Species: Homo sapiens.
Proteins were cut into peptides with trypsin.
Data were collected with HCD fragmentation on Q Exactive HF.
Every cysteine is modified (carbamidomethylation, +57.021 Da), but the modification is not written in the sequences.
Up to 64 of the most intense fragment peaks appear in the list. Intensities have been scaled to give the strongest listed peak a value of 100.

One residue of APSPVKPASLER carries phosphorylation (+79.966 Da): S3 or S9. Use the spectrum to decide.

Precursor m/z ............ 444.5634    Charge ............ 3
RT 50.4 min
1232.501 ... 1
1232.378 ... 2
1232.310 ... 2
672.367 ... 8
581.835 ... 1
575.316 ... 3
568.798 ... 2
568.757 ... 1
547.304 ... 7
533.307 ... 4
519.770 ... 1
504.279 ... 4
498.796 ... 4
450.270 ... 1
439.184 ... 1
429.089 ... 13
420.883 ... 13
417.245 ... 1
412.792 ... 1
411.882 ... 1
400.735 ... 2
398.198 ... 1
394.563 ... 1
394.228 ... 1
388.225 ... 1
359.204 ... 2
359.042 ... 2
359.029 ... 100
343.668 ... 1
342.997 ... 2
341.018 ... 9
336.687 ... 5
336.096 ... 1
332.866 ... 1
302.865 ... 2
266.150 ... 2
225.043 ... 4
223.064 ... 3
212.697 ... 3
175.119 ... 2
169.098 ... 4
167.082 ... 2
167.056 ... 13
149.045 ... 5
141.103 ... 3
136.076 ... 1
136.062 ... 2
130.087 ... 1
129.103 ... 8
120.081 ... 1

The site is S3, and the peptide is written APS(+79.97)PVKPASLER. Ion(s) y6++ at 336.687, y4 at 504.279 and y6 at 672.367: match for S3, no match for S9.

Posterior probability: 99%
Peaks accounted for: 141.103 a2; 169.098 b2; 175.119 y1; 332.866 y9+++; 336.096 b3; 336.687 y6++; 400.735 y7++; 417.245 y3; 420.883 y11+++; 450.270 y8++; 498.796 y9++; 504.279 y4; 533.307 y10-H3PO4++; 575.316 y5; 581.835 y11-H3PO4++; 672.367 y6